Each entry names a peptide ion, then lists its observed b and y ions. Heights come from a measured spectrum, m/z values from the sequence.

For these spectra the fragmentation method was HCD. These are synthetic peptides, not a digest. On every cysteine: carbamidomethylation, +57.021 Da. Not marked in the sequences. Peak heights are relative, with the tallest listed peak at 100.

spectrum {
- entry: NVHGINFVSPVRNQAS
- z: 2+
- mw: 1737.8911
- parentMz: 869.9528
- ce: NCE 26
351.18  23.8 b3
408.20  9.5 b4
521.28  19.0 b5
575.29  4.8 y5
635.33  9.5 b6
763.40  100.0 y14++
771.41  19.0 y7
781.91  19.0 b14++
782.39  14.3 b7
812.93  4.8 y15++
817.43  38.1 b15++
858.44  28.6 y8
881.46  19.0 b8
957.51  14.3 y9
968.49  9.5 b9
1104.58  9.5 y10
1218.62  23.8 y11
1388.73  23.8 y13
}

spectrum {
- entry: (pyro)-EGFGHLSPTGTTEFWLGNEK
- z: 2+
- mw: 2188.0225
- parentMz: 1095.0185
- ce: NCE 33
147.11  8.0 y1
276.16  8.0 y2
316.13  2.0 b3
390.20  9.0 y3
447.22  36.0 y4
483.23  17.0 b10++
510.21  100.0 b5
560.30  23.0 y5
584.28  1.0 b12++
623.29  35.0 b6
710.33  36.0 b7
722.33  1.0 b14++
746.38  16.0 y6
807.38  2.0 b8
815.37  1.0 b15++
893.45  8.0 y7
900.42  1.0 b17++
908.43  3.0 b9
908.95  1.0 y16++
965.45  2.0 b10
1022.49  3.0 y8
1066.50  2.0 b11
1123.54  3.0 y9
1167.54  2.0 b12
1224.59  1.0 y10
1281.61  4.0 y11
1296.59  7.0 b13
1382.66  2.0 y12
1443.65  8.0 b14
1479.71  13.0 y13
1566.74  11.0 y14
1629.73  2.0 b15
1679.83  2.0 y15
1742.82  1.0 b16
}

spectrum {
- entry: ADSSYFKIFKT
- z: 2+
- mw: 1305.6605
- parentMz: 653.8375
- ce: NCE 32
120.07  17.0 y1
187.07  100.0 b2
248.16  64.0 y2
274.10  29.0 b3
361.14  10.0 b4
395.23  28.0 y3
473.77  9.0 y7++
508.31  15.0 y4
517.29  9.0 y8++
524.20  8.0 b5
560.81  27.0 y9++
594.31  6.0 b10++
618.32  11.0 y10++
636.41  37.0 y5
671.27  12.0 b6
783.48  41.0 y6
799.36  11.0 b7
912.45  42.0 b8
946.54  28.0 y7
1033.57  23.0 y8
1059.51  25.0 b9
1120.60  17.0 y9
}

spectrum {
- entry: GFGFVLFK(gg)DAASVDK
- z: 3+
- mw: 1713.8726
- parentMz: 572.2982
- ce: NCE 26
147.11  3.0 y1
205.10  24.0 b2
262.14  4.0 y2
361.21  3.0 y3
409.19  5.0 b4
448.24  11.0 y4
474.24  16.0 y8++
508.26  5.0 b5
519.28  17.0 y5
547.78  29.0 y9++
563.29  1.0 b9++
590.31  9.0 y6
604.32  39.0 y10++
621.34  4.0 b6
653.85  31.0 y11++
705.34  24.0 y7
727.38  13.0 b13++
755.90  100.0 y13++
768.41  2.0 b7
947.48  13.0 y8
1094.55  14.0 y9
1207.63  8.0 y10
1306.70  1.0 y11
}

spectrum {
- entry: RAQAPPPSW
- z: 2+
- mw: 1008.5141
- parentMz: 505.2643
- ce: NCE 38
205.10  8.0 y1
214.12  5.0 b4++
262.65  18.0 b5++
292.13  3.0 y2
311.18  3.0 b6++
356.20  10.0 b3
389.18  4.0 y3
427.24  100.0 b4
486.23  12.0 y4
524.29  13.0 b5
583.29  4.0 y5
621.35  3.0 b6
805.43  10.0 b8
}

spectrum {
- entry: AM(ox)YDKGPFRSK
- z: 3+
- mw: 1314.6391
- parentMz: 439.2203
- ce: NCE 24
219.08  10.0 b2
317.69  3.0 y5++
346.20  6.0 y6++
410.25  14.0 y7++
467.76  8.0 y8++
497.17  2.0 b4
537.31  2.0 y4
549.29  100.0 y9++
622.81  25.0 y10++
634.37  4.0 y5
691.39  6.0 y6
}